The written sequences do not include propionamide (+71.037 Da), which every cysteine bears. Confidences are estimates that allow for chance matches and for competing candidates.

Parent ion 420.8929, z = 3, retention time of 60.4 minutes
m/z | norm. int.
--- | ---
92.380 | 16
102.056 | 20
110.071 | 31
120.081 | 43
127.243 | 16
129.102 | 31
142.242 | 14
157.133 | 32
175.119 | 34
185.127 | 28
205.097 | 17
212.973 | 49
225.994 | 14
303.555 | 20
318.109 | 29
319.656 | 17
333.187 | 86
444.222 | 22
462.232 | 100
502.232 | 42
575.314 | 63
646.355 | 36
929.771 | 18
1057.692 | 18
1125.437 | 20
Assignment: LADMALALESAR, 99%
Elemental formula: C53H93N15O18S | Error: +2.0 ppm | Matched intensity: 60% | Bonds covered: 7 of 11 | Source protein: Short-chain specific acyl-CoA dehydrogenase, mitochondrial (ACADS, Q3ZBF6) | Protein positions: 314-325 | Taxon: Bos taurus | Order not fixed by the main ion series: L1-A2, D3-A5, S10-A11
Fragment matches: 462.232 y4; 333.187 y3; 575.314 y5; 502.232 b5; 646.355 y6; 175.119 y1; 157.133 a2; 318.109 internal-ADM; 185.127 b2; 444.222 y4-H2O; 102.056 E immonium

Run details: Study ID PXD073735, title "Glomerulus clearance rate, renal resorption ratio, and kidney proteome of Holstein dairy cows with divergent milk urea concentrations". The sample analysed here came from Bos taurus. Recorded for this sample: strain: German Holstein; material: kidney cortex and medulla; medium: total mixed ration, 15% crude protein. Digestion of the proteins employed trypsin. Data were collected on Q Exactive HF.